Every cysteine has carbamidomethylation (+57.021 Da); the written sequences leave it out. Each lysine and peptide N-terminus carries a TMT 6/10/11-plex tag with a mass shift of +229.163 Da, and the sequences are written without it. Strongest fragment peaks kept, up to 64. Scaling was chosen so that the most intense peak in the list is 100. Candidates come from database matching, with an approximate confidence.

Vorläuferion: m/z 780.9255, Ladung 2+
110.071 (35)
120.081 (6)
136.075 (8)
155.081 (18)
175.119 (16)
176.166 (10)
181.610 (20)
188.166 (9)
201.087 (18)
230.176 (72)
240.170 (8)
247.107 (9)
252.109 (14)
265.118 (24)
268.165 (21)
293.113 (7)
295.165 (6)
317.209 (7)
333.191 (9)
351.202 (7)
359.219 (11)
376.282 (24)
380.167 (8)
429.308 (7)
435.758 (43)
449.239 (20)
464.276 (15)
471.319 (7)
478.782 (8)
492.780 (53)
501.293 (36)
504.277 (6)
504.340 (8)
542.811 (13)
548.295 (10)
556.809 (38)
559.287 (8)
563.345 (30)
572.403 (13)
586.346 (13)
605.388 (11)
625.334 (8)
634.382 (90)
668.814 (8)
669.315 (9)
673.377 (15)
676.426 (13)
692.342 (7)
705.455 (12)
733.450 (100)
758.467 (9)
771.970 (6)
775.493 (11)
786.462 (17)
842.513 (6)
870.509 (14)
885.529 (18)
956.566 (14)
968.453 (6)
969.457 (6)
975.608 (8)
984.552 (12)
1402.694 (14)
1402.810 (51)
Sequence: SFVAVHNQPGLY
P(correct): 99%
Other contenders: none in contention
PTMs: only the fixed ones | Precursor mass error: +4.2 ppm | Protein: Outer membrane protein Slp (slp, P37194) | Position in protein: 37-48 | Specificity: one end was not made by the enzyme | Order taken from the database: P9-G10, L11-Y12
Peak labels:
110.071 (35) immonium H
120.081 (6) immonium F
136.075 (8) immonium Y
155.081 (18) int(PG)
175.119 (16) n/a
176.166 (10) n/a
181.610 (20) n/a
188.166 (9) n/a
201.087 (18) n/a
230.176 (72) n/a
240.170 (8) n/a
247.107 (9) n/a
252.109 (14) int(HN)
265.118 (24) n/a
268.165 (21) int(PGL)
293.113 (7) n/a
295.165 (6) y2+
317.209 (7) b1+
333.191 (9) n/a
351.202 (7) n/a
359.219 (11) n/a
376.282 (24) n/a
380.167 (8) int(HNQ)
429.308 (7) n/a
435.758 (43) b6++
449.239 (20) y4+
464.276 (15) b2+
471.319 (7) n/a
478.782 (8) n/a
492.780 (53) b7++
501.293 (36) n/a
504.277 (6) n/a
504.340 (8) n/a
542.811 (13) n/a
548.295 (10) b8-NH3++
556.809 (38) b8++
559.287 (8) n/a
563.345 (30) b3+
572.403 (13) n/a
586.346 (13) n/a
605.388 (11) n/a
625.334 (8) b10-NH3++
634.382 (90) b4+
668.814 (8) n/a
669.315 (9) n/a
673.377 (15) n/a
676.426 (13) n/a
692.342 (7) n/a
705.455 (12) a5+
733.450 (100) b5+
758.467 (9) n/a
771.970 (6) n/a
775.493 (11) n/a
786.462 (17) n/a
842.513 (6) a6+
870.509 (14) b6+
885.529 (18) n/a
956.566 (14) n/a
968.453 (6) n/a
969.457 (6) n/a
975.608 (8) n/a
984.552 (12) b7+
1402.694 (14) n/a
1402.810 (51) n/a

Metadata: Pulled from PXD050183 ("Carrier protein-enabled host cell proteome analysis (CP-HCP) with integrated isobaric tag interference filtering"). Species of origin: Escherichia coli. The sample: strain: DH5-alpha; material: cell lysate digest; medium: LB broth. The protein sample was treated with trypsin for digestion. Setup: Orbitrap Fusion, HCD.